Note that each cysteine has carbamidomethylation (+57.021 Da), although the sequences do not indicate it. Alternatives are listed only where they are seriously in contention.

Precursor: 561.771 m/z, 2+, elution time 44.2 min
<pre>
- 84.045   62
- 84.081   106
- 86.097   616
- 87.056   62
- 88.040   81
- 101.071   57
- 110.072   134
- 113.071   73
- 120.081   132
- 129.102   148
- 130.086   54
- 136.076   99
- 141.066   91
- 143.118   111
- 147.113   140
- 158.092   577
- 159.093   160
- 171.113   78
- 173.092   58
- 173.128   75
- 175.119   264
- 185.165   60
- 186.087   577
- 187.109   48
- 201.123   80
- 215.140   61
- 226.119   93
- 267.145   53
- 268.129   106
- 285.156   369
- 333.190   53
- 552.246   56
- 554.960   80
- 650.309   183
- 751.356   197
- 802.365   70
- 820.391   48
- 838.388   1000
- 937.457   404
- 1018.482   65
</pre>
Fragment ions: 175.12 [y1], 650.31 [y5], 751.36 [y6], 838.39 [y7], 937.46 [y8], 186.09 [b2], 285.16 [b3], 267.15 [b3-18], 268.13 [b3-17], 87.06 [a1], 158.09 [a2], 143.12 [internal AV-28], 171.11 [internal AV], 187.11 [internal VS], 159.09 [imm. W]
Putative peptide: NAVSTGTMWR (prob. 99%)
Chemical formula: C47H75N15O15S | Share of listed intensity explained: 62% | Backbone bonds with an ion: 5 of 9 | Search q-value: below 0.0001 | Observed mass: 1121.527 Da | Order not fixed by the main ion series: N1-A2, G6-W9

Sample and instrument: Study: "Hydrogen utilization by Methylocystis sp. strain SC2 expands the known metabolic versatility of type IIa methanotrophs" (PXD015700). The sample is from Methylocystis hydrogenophila. Experimental condition: strain: SC2; material: cells. The digest was prepared with trypsin. Which instrument? Q Exactive.